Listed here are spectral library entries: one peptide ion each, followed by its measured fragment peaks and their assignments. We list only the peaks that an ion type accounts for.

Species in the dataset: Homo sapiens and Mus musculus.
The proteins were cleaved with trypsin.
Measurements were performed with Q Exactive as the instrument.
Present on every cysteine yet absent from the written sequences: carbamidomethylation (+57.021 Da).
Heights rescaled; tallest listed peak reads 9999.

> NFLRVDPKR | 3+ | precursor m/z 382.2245
<peaks>
84.081; 1406 "imm. K-NH3"
86.097; 2062 "imm. L/I"
87.056; 679 "a1"
88.040; 375 "imm. D"
112.087; 178 "imm. R-NH3"
120.081; 1045 "imm. F"
158.092; 170 "y1-NH3"
175.118; 1459 "y1"
200.636; 9999 "y3²⁺"
226.154; 209 "int PK"
234.123; 879 "a2"
262.118; 185 "b2"
303.213; 1874 "y2"
385.734; 204 "y6²⁺"
400.266; 1431 "y3"
442.277; 1412 "y7²⁺"
484.287; 646 "int LRVD"
515.811; 709 "y8²⁺"
728.368; 647 "b6-NH3"
745.397; 1550 "b6"
</peaks>
Estimated confidence: 99%

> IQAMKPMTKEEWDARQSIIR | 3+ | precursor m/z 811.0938
<peaks>
175.118; 949 "y1"
225.122; 508 "b2-NH3"
242.149; 2903 "b2"
313.186; 4158 "b3"
422.260; 2174 "y7²⁺"
444.226; 546 "b4"
572.814; 559 "y9²⁺"
637.332; 440 "y10²⁺"
730.709; 782 "y18³⁺"
731.043; 1228 "y18³⁺+i"
773.393; 1083 "y19³⁺"
805.417; 359 "precursor-NH3³⁺"
816.427; 345 "y13²⁺"
843.522; 557 "y7"
881.947; 360 "y14²⁺"
921.467; 343 "y15-H2O²⁺"
921.963; 655 "y15-NH3²⁺"
930.473; 9999 "y15²⁺"
994.521; 2301 "y16²⁺"
1060.042; 1669 "y17²⁺"
1087.047; 328 "y18-NH3²⁺"
1095.559; 4278 "y18²⁺"
</peaks>
Estimated confidence: 99%

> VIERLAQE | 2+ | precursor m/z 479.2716
<peaks>
72.081; 8905 "imm. V"
84.045; 2240 "imm. E-H2O"
86.097; 9999 "imm. L/I"
101.071; 2033 "imm. Q"
102.055; 1396 "imm. E"
130.050; 799 "y1-H2O"
148.060; 1769 "y1"
185.164; 7802 "a2"
200.103; 398 "int AQ"
213.159; 1803 "b2"
258.108; 723 "y2-H2O"
259.089; 881 "y2-NH3"
276.118; 424 "y2"
498.302; 569 "b4"
598.326; 587 "y5-H2O"
611.383; 540 "b5"
616.339; 458 "y5"
654.428; 524 "a6"
682.425; 1433 "b6"
727.367; 695 "y6-H2O"
728.358; 1572 "y6-NH3"
745.381; 5805 "y6"
810.477; 706 "b7"
841.432; 404 "y7-NH3"
858.461; 1276 "y7"
</peaks>
Estimated confidence: 99%

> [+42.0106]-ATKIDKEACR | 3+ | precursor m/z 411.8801
<peaks>
86.060; 3509 "a1"
86.097; 5310 "imm. L/I"
102.055; 1870 "imm. E"
114.055; 6435 "b1"
133.043; 880 "imm. C(cam)"
175.118; 4882 "y1"
212.139; 1548 "int TK-H2O"
215.102; 860 "b2"
230.149; 4934 "int TK"
244.127; 935 "int DK"
318.122; 642 "y2-NH3"
323.654; 858 "y5-NH3²⁺"
325.187; 1838 "b3-H2O"
332.164; 2658 "y5²⁺"
335.146; 2850 "y2"
343.234; 1315 "int TKI"
357.213; 920 "int KID"
374.196; 2823 "y9³⁺"
389.678; 2606 "y6²⁺"
405.719; 1670 "b7-H2O²⁺"
405.875; 3588 "precursor-H2O³⁺"
406.182; 9999 "y3"
414.728; 830 "b7²⁺"
437.215; 1353 "y7-H2O²⁺"
438.271; 916 "b4-H2O"
446.220; 5378 "y7²⁺"
456.283; 964 "b4"
458.259; 1351 "int TKID"
501.258; 738 "y8-H2O²⁺"
501.758; 1003 "y8-NH3²⁺"
510.267; 4602 "y8²⁺"
517.215; 1414 "y4-H2O"
535.227; 9291 "y4"
551.787; 1643 "y9-H2O²⁺"
553.294; 656 "b5-H2O"
560.791; 8026 "y9²⁺"
571.308; 1711 "b5"
663.322; 2502 "y5"
778.349; 4269 "y6"
891.432; 3370 "y7"
</peaks>
Estimated confidence: 99%